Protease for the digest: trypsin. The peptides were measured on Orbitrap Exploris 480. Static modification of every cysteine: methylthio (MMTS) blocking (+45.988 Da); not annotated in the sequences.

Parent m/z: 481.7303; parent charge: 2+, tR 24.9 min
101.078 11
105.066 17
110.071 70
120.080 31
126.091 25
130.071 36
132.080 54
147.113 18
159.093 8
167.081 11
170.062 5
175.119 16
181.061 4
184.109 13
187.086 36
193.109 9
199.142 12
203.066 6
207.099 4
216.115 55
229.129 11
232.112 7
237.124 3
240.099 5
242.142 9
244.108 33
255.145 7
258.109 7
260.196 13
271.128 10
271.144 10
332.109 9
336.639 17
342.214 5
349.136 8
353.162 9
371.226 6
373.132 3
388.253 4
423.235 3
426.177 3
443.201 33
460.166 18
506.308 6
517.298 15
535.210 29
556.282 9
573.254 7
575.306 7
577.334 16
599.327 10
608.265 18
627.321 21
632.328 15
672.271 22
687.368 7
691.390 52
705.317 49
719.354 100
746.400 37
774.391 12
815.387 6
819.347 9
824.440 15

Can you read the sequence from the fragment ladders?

Precursor record: m/z 481.7303 | charge 2+ | neutral mass 961.446 Da.

y ladder, starting at 19.018 for water plus a proton, read from the C-terminus:
y1 147.113: +128.095 = K
y2 260.196: +113.083 = L/I
y3 388.253: +128.057 = Q
y4 517.298: +129.045 = E
y5 632.328: +115.030 = D
y6 719.354: +87.026 = S
Step from the final y ion to the whole peptide (MH+): 243.10 = a mass that would fit D + Q, or E + N, or G + W

Sequence with mass gaps: [gap 243.10]SDEQLK. Mass does not tell L from I, so L stands for either.

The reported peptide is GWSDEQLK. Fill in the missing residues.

Gap 243.10 -> GW (243.101)
The whole peptide comes to 961.451 Da, against 961.446 measured.

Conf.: 99%
Explained peaks: 719.354 [y6]; 216.115 [a2]; 244.108 [b2]; 460.166 [int(SDEQ)]; 147.113 [y1]; 517.298 [y4]; 632.328 [y5]; 260.196 [y2]; 332.109 [int(SDE)]; 159.093 [immonium W]; 371.226 [y3-NH3]; 388.253 [y3]; 373.132 [int(DEQ)]